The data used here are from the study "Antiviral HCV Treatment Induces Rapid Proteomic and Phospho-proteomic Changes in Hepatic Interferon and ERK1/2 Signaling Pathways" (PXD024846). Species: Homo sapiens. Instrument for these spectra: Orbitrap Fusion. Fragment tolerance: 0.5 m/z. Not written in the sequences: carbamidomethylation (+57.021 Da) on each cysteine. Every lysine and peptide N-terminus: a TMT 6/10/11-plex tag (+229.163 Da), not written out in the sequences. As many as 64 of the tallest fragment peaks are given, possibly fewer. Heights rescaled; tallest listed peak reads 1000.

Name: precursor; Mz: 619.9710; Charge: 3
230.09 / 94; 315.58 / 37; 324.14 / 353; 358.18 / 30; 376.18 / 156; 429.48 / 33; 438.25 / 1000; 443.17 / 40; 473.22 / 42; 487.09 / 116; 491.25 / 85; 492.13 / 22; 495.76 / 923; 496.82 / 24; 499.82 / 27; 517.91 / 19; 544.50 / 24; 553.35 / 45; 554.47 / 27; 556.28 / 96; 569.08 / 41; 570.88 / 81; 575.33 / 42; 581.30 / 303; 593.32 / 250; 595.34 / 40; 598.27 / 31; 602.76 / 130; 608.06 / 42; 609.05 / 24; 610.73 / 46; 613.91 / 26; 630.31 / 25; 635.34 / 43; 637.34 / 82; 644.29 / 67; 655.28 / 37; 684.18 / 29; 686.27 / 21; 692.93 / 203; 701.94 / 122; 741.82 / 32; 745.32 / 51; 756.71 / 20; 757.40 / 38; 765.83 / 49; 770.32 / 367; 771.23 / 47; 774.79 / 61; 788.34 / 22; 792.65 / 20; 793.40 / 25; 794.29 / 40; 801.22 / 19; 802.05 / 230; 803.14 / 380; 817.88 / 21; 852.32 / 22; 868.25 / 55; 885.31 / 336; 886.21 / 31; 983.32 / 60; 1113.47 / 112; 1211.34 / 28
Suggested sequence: QES[+79.9663]VDDLDRDK (99%)
Modified residues: phosphorylation on S3; Molecular formula: C68[13C]8H127N18[15N]2O31P; Monoisotopic mass: 1856.8923 Da; Share of listed intensity explained: 67%; Cleavages seen: 8 of 10; Protein: Microtubule-associated serine/threonine-protein kinase 4 (MAST4, O15021); Residues the ladder does not order: Q1-E2, L7-D8
Matched peaks:
230.09 / 94 (unknown); 315.58 / 37 (unknown); 324.14 / 353 (y3++); 358.18 / 30 (unknown); 376.18 / 156 (y1); 429.48 / 33 (unknown); 438.25 / 1000 (y5++); 443.17 / 40 (b6-H3PO4++); 473.22 / 42 (y2-H2O); 487.09 / 116 (b2); 491.25 / 85 (y2); 492.13 / 22 (unknown); 495.76 / 923 (y6++); 496.82 / 24 (unknown); 499.82 / 27 (b7-H3PO4++); 517.91 / 19 (unknown); 544.50 / 24 (unknown); 553.35 / 45 (y7++); 554.47 / 27 (unknown); 556.28 / 96 (b3-H3PO4); 569.08 / 41 (unknown); 570.88 / 81 (unknown); 575.33 / 42 (unknown); 581.30 / 303 (unknown); 593.32 / 250 (unknown); 595.34 / 40 (unknown); 598.27 / 31 (unknown); 602.76 / 130 (y8++); 608.06 / 42 (unknown); 609.05 / 24 (unknown); 610.73 / 46 (unknown); 613.91 / 26 (unknown); 630.31 / 25 (y3-NH3); 635.34 / 43 (b9-H3PO4++); 637.34 / 82 (y9-H3PO4++); 644.29 / 67 (unknown); 655.28 / 37 (b4-H3PO4); 684.18 / 29 (b9++); 686.27 / 21 (y9++); 692.93 / 203 (b10-H3PO4++); 701.94 / 122 (y10-H3PO4++); 741.82 / 32 (unknown); 745.32 / 51 (y4-NH3); 756.71 / 20 (unknown); 757.40 / 38 (unknown); 765.83 / 49 (unknown); 770.32 / 367 (b5-H3PO4); 771.23 / 47 (b5-H3PO4 iso1); 774.79 / 61 (unknown); 788.34 / 22 (unknown); 792.65 / 20 (unknown); 793.40 / 25 (unknown); 794.29 / 40 (unknown); 801.22 / 19 (unknown); 802.05 / 230 (unknown); 803.14 / 380 (unknown); 817.88 / 21 (unknown); 852.32 / 22 (unknown); 868.25 / 55 (b5); 885.31 / 336 (b6-H3PO4); 886.21 / 31 (b6-H3PO4 iso1); 983.32 / 60 (b6); 1113.47 / 112 (b8-H3PO4); 1211.34 / 28 (b8)